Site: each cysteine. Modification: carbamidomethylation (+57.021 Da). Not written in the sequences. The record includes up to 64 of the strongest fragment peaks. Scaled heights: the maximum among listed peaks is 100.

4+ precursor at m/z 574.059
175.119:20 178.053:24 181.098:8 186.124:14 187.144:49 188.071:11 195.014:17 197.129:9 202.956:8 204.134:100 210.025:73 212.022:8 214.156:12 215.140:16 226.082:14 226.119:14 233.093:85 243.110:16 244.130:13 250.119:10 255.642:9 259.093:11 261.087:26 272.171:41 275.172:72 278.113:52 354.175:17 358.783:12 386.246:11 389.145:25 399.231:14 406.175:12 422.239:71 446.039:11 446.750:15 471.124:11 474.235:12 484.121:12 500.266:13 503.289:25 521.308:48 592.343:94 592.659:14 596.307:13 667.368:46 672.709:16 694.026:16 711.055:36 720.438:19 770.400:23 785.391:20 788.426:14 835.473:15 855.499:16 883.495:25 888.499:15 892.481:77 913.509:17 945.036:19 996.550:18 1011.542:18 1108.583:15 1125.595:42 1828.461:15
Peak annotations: 186.12 y2-H2O | 204.13 y2 | 243.11 int(NQ) | 244.13 int(DK) | 250.12 a2 | 259.09 int(EE) | 261.09 b2-NH3 | 275.17 y3 | 278.11 b2 | 389.15 b3-NH3 | 406.18 b3 | 422.24 y4 | 446.75 y9²⁺ | 503.29 y10²⁺ | 521.31 y5 | 592.34 y6 | 672.71 y18³⁺ | 720.44 y7 | 835.47 y8 | 892.48 y9
Interpretation: YNQILRIEEELGDKAVFAGK, about even or YNQLLRIEEELGDKAVFAGK, about even
Measured neutral mass: 2292.207 Da

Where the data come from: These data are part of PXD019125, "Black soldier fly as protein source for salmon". Taxon: Salmo salar. Digest: trypsin. Instrument = Q Exactive; fragmentation = HCD.